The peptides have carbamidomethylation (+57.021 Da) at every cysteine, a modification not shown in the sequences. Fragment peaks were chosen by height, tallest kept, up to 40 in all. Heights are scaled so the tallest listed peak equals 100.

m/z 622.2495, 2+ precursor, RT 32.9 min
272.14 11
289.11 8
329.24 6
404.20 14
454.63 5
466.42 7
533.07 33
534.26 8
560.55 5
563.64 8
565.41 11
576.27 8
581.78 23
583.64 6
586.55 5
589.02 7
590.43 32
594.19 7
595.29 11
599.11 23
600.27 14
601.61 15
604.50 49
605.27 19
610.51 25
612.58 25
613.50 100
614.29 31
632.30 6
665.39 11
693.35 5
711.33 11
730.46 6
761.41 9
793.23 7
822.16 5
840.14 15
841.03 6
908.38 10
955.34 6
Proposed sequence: (+27.99)-GSYM(+15.99)EVEDNR - likely; alternatively GS(+27.99)YM(+15.99)EVEDNR - long shot
Measured neutral mass: 1242.484 Da
Annotated peaks (best match): 613.50 [p-H2O++]; 533.07 [y4]; 840.14 [b7]; 404.20 [y3]; 272.14 [y2-NH3]; 711.33 [b6]; 908.38 [y7]; 761.41 [y6]; 534.26 [y4 isotope]; 289.11 [y2]; 594.19 [b5-H2O]; 841.03 [b7 isotope]; 955.34 [b8]; 632.30 [y5]; 693.35 [b6-H2O]; 454.63 [y7++]; 822.16 [b7-H2O]

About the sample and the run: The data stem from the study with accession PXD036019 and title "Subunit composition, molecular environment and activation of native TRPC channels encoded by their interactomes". The study covers Mus musculus and Rattus norvegicus. Proteolysis was carried out with trypsin. Fragments were measured at unit resolution, so match them within 0.5 m/z.